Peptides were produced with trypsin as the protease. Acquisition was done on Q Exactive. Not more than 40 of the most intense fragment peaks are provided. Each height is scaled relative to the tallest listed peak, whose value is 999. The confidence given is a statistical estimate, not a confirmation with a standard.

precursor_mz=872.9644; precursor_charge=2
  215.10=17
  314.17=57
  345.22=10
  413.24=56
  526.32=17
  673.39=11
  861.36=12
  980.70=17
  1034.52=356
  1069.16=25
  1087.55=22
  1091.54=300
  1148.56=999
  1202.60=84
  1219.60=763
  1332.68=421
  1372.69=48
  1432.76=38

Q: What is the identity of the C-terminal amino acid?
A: Arginine, symbol R.

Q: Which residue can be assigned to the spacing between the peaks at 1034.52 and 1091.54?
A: The residue matching the gap of 57.02 is glycine (G), residue mass 57.02.

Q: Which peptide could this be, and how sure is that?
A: DVVVLAGGPSYNVELGR (high)

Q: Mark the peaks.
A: y11 = 1148.56, y12 = 1219.60, y13 = 1332.68, y9 = 1034.52, y10 = 1091.54, b3 = 314.17, b4 = 413.24, b5 = 526.32, b2 = 215.10, y3 = 345.22

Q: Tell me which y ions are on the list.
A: y3, y9, y10, y11, y12 and y13.

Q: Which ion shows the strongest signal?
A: The signal at m/z 1148.56 corresponds to y11, namely the last 11 residues (GGPSYNVELGR), charge 1+.